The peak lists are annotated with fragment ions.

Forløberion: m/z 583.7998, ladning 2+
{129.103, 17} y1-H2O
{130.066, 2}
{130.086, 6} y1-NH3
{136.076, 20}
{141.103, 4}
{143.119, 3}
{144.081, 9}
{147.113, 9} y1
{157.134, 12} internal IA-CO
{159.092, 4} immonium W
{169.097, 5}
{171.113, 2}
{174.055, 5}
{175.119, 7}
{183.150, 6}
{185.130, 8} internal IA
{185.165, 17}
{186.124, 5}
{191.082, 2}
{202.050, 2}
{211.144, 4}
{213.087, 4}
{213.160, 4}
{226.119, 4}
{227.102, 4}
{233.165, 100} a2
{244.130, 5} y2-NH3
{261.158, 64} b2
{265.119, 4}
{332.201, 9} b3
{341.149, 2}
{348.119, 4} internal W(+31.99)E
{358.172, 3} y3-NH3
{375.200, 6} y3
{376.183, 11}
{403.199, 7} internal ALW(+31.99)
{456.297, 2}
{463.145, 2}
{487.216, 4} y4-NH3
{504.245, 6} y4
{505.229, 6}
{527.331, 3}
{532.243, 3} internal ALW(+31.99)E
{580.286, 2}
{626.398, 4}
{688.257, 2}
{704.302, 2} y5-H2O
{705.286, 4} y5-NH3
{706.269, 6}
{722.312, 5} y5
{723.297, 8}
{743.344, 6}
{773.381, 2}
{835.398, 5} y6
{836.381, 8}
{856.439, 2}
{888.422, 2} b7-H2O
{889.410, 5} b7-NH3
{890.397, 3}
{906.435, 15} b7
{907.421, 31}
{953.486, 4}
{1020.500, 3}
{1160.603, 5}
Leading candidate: FIALW(+31.99)ENNK (90%)
Chemical formula: C54H79N13O16
Calculated monoisotopic mass: 1165.5768 Da
Error: +7.1 ppm
Matched intensity: 57%
Backbone bonds with an ion: 7 of 8
Neutral mass: 1165.585 Da

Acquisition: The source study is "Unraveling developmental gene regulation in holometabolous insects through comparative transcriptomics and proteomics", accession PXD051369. Species: Bombyx mori. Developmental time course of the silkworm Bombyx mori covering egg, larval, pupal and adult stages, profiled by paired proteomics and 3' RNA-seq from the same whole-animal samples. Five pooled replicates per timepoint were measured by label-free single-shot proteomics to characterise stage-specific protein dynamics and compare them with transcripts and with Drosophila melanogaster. The sample: material: whole animal; time: egg, freshly laid (white); stage: egg. Enzyme used for proteolysis: trypsin. Instrument: Orbitrap Exploris 480, HCD.